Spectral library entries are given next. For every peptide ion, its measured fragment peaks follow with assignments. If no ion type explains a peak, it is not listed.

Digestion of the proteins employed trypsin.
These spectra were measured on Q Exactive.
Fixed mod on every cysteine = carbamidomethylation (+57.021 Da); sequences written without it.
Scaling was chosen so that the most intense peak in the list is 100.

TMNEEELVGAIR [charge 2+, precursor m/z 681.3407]
[102.056, 18] <Imm-E>, [104.053, 28] <Imm-M>, [129.102, 41] <int VG-CO>, [157.097, 100] <int VG>, [175.119, 49] <y1>
[205.101, 84] <a2>, [216.098, 20] <int NE-CO>, [226.083, 6] <int NE-H2O>, [233.095, 36] <b2>, [244.093, 27] <int NE>
[246.091, 5] <int MN>, [359.239, 4] <y3>, [373.135, 7] <int NEE>, [416.262, 56] <y4>, [502.180, 5] <int NEEE>
[515.331, 39] <y5>, [628.414, 37] <y6>, [757.457, 36] <y7>, [886.500, 53] <y8>, [1015.543, 31] <y9>
[1112.562, 5] <y10-NH3>, [1129.585, 55] <y10>
Est. probability: 0.99

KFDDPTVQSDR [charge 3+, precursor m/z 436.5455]
[101.071, 52] <Imm-Q>, [112.087, 12] <Imm-R-NH3>, [120.081, 58] <Imm-F>, [158.092, 12] <y1-NH3>, [175.119, 95] <y1>
[343.661, 11] <b6-H2O²⁺>, [377.178, 42] <y3>, [391.198, 14] <b3>, [487.227, 11] <y4-H2O>, [488.210, 13] <b4-H2O>
[505.236, 100] <y4>, [506.223, 66] <b4>, [604.306, 14] <y5>, [686.314, 15] <b6-H2O>, [704.324, 13] <b6>
Est. probability: 0.99

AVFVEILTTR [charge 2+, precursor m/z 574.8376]
[84.045, 4] <Imm-E-H2O>, [86.097, 79] <Imm-L/I>, [102.056, 7] <Imm-E>, [120.081, 100] <Imm-F>, [143.118, 55] <a2>
[158.093, 2] <y1-NH3>, [171.113, 29] <b2>, [175.119, 15] <y1>, [199.181, 8] <int IL-CO>, [201.123, 14] <int VE-CO>
[215.139, 3] <int LT>, [219.150, 36] <int VF-CO>, [227.176, 2] <int IL>, [229.118, 3] <int VE>, [243.134, 3] <int EI>
[247.144, 16] <int VF>, [276.167, 2] <y2>, [318.181, 18] <b3>, [376.186, 7] <int FVE>, [377.215, 9] <y3>
[490.298, 15] <y4>, [546.293, 3] <b5>, [603.383, 21] <y5>, [714.416, 8] <y6-H2O>, [732.426, 56] <y6>
[831.494, 21] <y7>, [978.563, 25] <y8>
Est. probability: 0.99